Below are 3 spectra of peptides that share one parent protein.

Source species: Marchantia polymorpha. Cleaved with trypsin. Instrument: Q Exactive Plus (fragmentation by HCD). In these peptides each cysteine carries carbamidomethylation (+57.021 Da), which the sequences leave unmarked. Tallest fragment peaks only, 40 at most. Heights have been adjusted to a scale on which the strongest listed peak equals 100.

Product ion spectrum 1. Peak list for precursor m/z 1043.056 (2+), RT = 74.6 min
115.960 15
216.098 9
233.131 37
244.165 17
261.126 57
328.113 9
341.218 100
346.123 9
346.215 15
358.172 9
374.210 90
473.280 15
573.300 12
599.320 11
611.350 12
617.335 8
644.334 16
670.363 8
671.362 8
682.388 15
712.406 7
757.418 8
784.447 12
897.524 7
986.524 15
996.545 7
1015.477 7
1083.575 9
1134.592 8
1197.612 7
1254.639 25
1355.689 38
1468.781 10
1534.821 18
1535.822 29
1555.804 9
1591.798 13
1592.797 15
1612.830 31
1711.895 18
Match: M(+15.99)IIVGSITGNSNTVAGNVPPK 99%
Fragment annotation: y3+ = 341.218, b3+ = 374.210, b2+ = 261.126, y14+ = 1355.689, a2+ = 233.131, y17+ = 1612.830, y13+ = 1254.639, y18+ = 1711.895, y2+ = 244.165, y7+ = 682.388, b4+ = 473.280, a3+ = 346.215, y6+ = 611.350, y15+ = 1468.781, int NT = 216.098, y16+ = 1555.804, y11+ = 1083.575, b6+ = 617.335, b7-H2O+ = 712.406, y12+ = 1197.612, y10+ = 996.545

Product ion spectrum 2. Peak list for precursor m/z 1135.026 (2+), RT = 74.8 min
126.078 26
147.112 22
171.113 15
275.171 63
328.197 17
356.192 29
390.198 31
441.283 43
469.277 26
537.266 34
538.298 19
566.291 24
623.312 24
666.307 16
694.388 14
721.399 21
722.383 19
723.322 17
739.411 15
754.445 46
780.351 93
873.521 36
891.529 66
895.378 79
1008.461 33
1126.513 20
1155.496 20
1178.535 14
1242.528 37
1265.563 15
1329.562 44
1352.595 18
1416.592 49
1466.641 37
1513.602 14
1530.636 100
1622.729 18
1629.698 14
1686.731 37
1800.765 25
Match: GLAGGLNGVNSSSM(+15.99)IDGGEFDGAK 99%
Fragment annotation: y15+ = 1530.636, y8+ = 780.351, y9+ = 895.378, y3+ = 275.171, y14+ = 1416.592, y13+ = 1329.562, a6+ = 441.283, y17+ = 1686.731, y12+ = 1242.528, y15-CH4SO+ = 1466.641, y5+ = 537.266, y10+ = 1008.461, y4+ = 390.198, b5+ = 356.192, b6+ = 469.277, y18+ = 1800.765, b8-NH3+ = 623.312, b7-NH3+ = 566.291, y1+ = 147.112, b9-H2O+ = 721.399, p-NH3++ = 1126.513, y11+ = 1155.496, b9-NH3+ = 722.383, y17-CH4SO+ = 1622.729, y14-CH4SO+ = 1352.595, y7+ = 723.322, a5+ = 328.197, y6+ = 666.307, y13-CH4SO+ = 1265.563, b2+ = 171.113, b9+ = 739.411, y15-NH3+ = 1513.602, y16+ = 1629.698, y12-CH4SO+ = 1178.535

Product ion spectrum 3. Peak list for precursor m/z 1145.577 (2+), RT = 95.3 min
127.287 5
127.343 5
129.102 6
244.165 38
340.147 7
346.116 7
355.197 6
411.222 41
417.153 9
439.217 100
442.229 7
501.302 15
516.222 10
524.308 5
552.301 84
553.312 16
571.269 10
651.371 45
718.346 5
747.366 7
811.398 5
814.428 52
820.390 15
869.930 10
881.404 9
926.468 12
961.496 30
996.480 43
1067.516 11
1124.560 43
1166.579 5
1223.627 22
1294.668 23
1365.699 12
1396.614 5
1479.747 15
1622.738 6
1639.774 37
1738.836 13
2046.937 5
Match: (-17.03)-QLDVLVCNAAVYFPTDKEPK 99%
Fragment annotation: b4+ = 439.217, b5+ = 552.301, y7+ = 814.428, b6+ = 651.371, y9+ = 1124.560, b9+ = 996.480, a4+ = 411.222, y2+ = 244.165, y14+ = 1639.774, y8+ = 961.496, y11+ = 1294.668, y10+ = 1223.627, y14++ = 820.390, y13+ = 1479.747, y4+ = 501.302, y15+ = 1738.836, y12+ = 1365.699, y16++ = 926.468, b10+ = 1067.516, int PTDKE = 571.269, y15++ = 869.930, int CNAA = 417.153, b3+ = 340.147, int PTDK = 442.229, int CNA = 346.116, y3-H2O+ = 355.197, y14-NH3+ = 1622.738, y1-H2O+ = 129.102, a5+ = 524.308, b11+ = 1166.579, b7+ = 811.398

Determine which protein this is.
NADPH-protochlorophyllide oxidoreductase (AXG93_3825s1070, A0A176W842).

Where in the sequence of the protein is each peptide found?
QLDVLVCNAAVYFPTDKEPK (167-186), MIIVGSITGNSNTVAGNVPPK (224-244), GLAGGLNGVNSSSMIDGGEFDGAK (252-275).

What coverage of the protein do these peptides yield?
65 out of 402 residues (16%).